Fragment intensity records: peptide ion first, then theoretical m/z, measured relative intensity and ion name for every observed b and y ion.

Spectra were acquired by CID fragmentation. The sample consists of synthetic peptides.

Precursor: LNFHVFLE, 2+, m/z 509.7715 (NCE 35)
[148.06, 9] (y1+)
[228.13, 7] (b2+)
[261.14, 38] (y2+)
[375.20, 5] (b3+)
[379.70, 11] (b6++)
[396.21, 16] (y6++)
[408.21, 7] (y3+)
[436.24, 40] (b7++)
[453.23, 100] (y7++)
[611.33, 11] (b5+)
[644.34, 7] (y5+)
[758.40, 49] (b6+)
[791.41, 27] (y6+)
[871.48, 77] (b7+)
[905.45, 23] (y7+)

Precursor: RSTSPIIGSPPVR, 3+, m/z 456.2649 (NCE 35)
[173.10, 31] (b3++)
[234.65, 38] (y4++)
[265.14, 15] (b5++)
[321.68, 15] (b6++)
[363.22, 23] (y7++)
[371.24, 8] (y3+)
[378.22, 46] (b7++)
[406.73, 46] (b8++)
[432.22, 15] (b4+)
[450.25, 100] (b9++)
[468.29, 62] (y4+)
[555.32, 23] (y5+)
[612.35, 62] (y6+)
[642.36, 85] (b6+)
[725.43, 8] (y7+)
[755.44, 15] (b7+)

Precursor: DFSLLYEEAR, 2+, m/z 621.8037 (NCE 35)
[175.12, 1] (y1+)
[246.16, 6] (y2+)
[263.10, 11] (b2+)
[334.16, 1] (y5++)
[350.13, 8] (b3+)
[375.20, 11] (y3+)
[390.70, 1] (y6++)
[447.24, 5] (y7++)
[463.22, 15] (b4+)
[490.76, 13] (y8++)
[504.24, 30] (y4+)
[564.29, 2] (y9++)
[576.30, 61] (b5+)
[667.30, 100] (y5+)
[739.37, 17] (b6+)
[780.39, 54] (y6+)
[868.41, 8] (b7+)
[893.47, 14] (y7+)
[980.50, 28] (y8+)
[997.45, 7] (b8+)
[1068.49, 8] (b9+)

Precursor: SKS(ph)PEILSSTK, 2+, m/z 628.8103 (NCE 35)
[216.13, 30] (b2+)
[248.16, 2] (y2+)
[268.16, 3] (y5++)
[324.70, 2] (y6++)
[335.19, 7] (y3+)
[383.13, 10] (b3+)
[422.22, 22] (y4+)
[437.75, 2] (y8++)
[480.19, 9] (b4+)
[535.31, 33] (y5+)
[555.76, 2] (b10++)
[585.29, 4] (y10++)
[609.23, 4] (b5+)
[648.39, 11] (y6+)
[722.31, 4] (b6+)
[777.44, 4] (y7+)
[835.40, 5] (b7+)
[874.49, 100] (y8+)
[922.43, 3] (b8+)
[1041.49, 31] (y9+)
[1110.51, 2] (b10+)

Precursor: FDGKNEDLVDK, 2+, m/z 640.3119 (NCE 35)
[262.14, 27] (y2+)
[263.10, 9] (b2+)
[281.63, 3] (b5++)
[320.12, 2] (b3+)
[346.16, 2] (b6++)
[359.68, 1] (y6++)
[361.21, 17] (y3+)
[416.71, 2] (y7++)
[448.22, 2] (b4+)
[474.29, 21] (y4+)
[480.75, 20] (y8++)
[509.75, 100] (b9++)
[562.26, 18] (b5+)
[566.78, 22] (y10++)
[567.26, 8] (b10++)
[589.32, 25] (y5+)
[691.30, 9] (b6+)
[718.36, 54] (y6+)
[806.33, 14] (b7+)
[832.40, 2] (y7+)
[919.42, 13] (b8+)
[960.50, 6] (y8+)
[1017.52, 30] (y9+)
[1018.48, 40] (b9+)
[1132.55, 10] (y10+)
[1133.51, 17] (b10+)